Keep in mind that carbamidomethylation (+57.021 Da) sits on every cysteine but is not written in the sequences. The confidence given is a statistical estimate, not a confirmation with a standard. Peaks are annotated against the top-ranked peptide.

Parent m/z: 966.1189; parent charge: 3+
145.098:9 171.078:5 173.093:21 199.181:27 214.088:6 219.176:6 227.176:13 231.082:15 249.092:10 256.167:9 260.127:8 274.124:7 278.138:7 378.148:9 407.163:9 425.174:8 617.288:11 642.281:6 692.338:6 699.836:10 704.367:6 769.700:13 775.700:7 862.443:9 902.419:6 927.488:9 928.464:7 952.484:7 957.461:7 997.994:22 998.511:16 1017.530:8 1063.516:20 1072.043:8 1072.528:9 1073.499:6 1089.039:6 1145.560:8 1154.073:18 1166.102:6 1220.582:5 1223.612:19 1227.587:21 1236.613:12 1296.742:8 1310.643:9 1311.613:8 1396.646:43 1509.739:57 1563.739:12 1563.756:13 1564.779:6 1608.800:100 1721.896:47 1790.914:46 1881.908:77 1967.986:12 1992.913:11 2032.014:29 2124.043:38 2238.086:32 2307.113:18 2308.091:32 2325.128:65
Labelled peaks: 278.138 y3 +TAS | 425.174 y4 +M[+15.9949] | 227.176 b2 +LL | 617.288 b12^2 | 1396.646 b13 +Y | 1509.739 b14 +I | 1608.800 b15 +V | 1721.896 b16 +L | 1881.908 b17 +C | 997.994 b18^2 +I | 2124.043 b19 +E | 2238.086 b20 +N | 2325.128 b21 +S | 1236.613 b22^2 +F | 260.127 y3-H2O | 407.163 y4-H2O | 2307.113 b21-H2O | 2308.091 b21-NH3 | 1154.073 b21-H2O^2 | 1227.587 b22-H2O^2 | 199.181 a2 | 145.098 int TA-CO | 173.093 int TA | 231.082 int M[+15.9949]T-H2O | 249.092 int M[+15.9949]T | 274.124 int LC
First choice: LLGQSAASCHHAYIVLCIENSFM[+15.9949]TAS
ID confidence: 99%
Elemental formula: C124H194N34O40S3
Precursor error: -0.2 ppm
Share of listed intensity explained: 65%
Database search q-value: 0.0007
Protein's organism: Homo sapiens
Observed mass: 2895.335 Da
Stretches of unproven order: G3-A12, T24-S26

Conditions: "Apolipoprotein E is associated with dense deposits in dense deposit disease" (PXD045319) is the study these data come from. Organism of origin: Homo sapiens. The protease here was trypsin.